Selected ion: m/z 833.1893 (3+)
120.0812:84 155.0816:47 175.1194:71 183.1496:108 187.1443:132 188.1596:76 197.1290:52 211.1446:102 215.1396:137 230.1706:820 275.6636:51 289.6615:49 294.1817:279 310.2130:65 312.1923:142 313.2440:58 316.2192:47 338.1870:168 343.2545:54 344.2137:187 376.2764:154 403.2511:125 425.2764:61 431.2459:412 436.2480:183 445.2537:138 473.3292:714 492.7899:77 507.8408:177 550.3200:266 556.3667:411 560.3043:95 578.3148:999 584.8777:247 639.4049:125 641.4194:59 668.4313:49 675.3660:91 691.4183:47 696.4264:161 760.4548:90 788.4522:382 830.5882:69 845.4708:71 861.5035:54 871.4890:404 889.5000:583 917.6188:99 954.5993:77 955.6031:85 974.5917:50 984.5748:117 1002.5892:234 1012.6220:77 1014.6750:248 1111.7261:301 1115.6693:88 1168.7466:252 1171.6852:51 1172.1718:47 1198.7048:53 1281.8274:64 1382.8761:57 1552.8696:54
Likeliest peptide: (+229.16)-NSFPITIITLGPPSK(+229.16)PK(+229.16)
Estimated confidence: 99%
Close rivals: none in contention
Chemical formula: C109[13C]12H200N23[15N]3O29
Calculated monoisotopic mass: 2496.5288 Da
Precursor mass error: +6.9 ppm
Matched intensity: 84%
Cleavages seen: 16 of 16
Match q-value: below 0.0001
Protein match: Titin (Ttn, A2ASS6)
Protein positions: 29434-29450
Protein's organism: Mus musculus
Residues whose order the peaks leave open: none
Peak identities: 578.31 = b3+; 230.17 = whole tag; 473.33 = y2+; 889.50 = b6+; 431.25 = b2+; 556.37 = y6++; 871.49 = b6-H2O+; 788.45 = b5+; 1111.73 = y6+; 294.18 = PIT-H2O internal; 550.32 = a3+; 1168.75 = y7+; 1014.68 = y5+; 584.88 = y7++; 1002.59 = b7+; 344.21 = b1+; 507.84 = y5++; 376.28 = y1+; 312.19 = PIT internal; 215.14 = IT internal; 187.14 = IT-CO internal; 403.25 = a2+; 639.40 = PPSK(+229.16) internal; 984.57 = b7-H2O+; 183.15 = PI-CO internal; 211.14 = PI internal; 917.62 = y4+; 560.30 = b3-H2O+; 675.37 = b4+; 760.45 = a5+; 1115.67 = b8+; 120.08 = F immonium; 830.59 = y3+; 1281.83 = y8+; 425.28 = PITI internal; 641.42 = y8++; 1382.88 = y9+; 861.50 = a6+; 1198.70 = b9-H2O+; 197.13 = IT-H2O internal; 974.59 = a7+; 316.22 = a1+; 155.08 = GP internal

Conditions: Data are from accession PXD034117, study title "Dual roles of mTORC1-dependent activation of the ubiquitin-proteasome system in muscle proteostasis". Source organism: Mus musculus. Conditions of this sample: material: skeletal muscle. Digestion: trypsin. Spectra from Q Exactive HF.